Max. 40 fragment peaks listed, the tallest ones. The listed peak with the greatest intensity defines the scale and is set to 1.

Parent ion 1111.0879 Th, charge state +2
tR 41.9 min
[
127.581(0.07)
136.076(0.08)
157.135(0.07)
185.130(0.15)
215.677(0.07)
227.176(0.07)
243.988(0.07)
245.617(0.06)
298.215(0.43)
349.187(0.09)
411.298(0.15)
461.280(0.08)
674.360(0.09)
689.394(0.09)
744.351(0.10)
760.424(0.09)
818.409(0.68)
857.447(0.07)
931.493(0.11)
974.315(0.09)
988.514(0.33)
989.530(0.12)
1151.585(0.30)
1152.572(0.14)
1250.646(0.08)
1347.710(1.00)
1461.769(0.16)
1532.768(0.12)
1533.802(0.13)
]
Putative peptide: ALLIYDANPVYGLPEAATMAK
Certainty: confident
Theoretical neutral mass: 2220.1500 Da
Error: +5.0 ppm
Share of listed intensity explained: 82%
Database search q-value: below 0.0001
Observed mass: 2220.161 Da
Order not fixed by the main ion series: A1-L2, Y5-D6, P14-T18, M19-K21
Explained peaks:
349.187  y3
818.409  y8
931.493  y9
988.514  y10
1151.585  y11
1250.646  y12
1347.710  y13
674.360  y13++
1461.769  y14
1532.768  y15
185.130  b2
298.215  b3
411.298  b4
689.394  b6
760.424  b7
857.447  b8-NH3
157.135  a2
227.176  int LL
136.076  imm(Y)

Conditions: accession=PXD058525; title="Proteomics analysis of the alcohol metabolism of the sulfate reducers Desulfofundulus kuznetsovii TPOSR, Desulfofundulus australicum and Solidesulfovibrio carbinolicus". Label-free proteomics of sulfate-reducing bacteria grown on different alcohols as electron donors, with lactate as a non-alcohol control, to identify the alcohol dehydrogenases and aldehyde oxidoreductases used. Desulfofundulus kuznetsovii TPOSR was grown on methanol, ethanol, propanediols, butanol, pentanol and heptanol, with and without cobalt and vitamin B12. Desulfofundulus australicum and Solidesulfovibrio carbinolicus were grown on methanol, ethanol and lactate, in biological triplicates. Recorded for this sample: material: cells; genotype: wild type; treatment: electron donor: methanol; dose: 20 mM; medium: sulfate basal medium with cobalt and vitamin B12; time: mid-exponential phase. The sample was digested using trypsin. Tandem mass spectra were obtained on Orbitrap Exploris 480 by means of HCD fragmentation.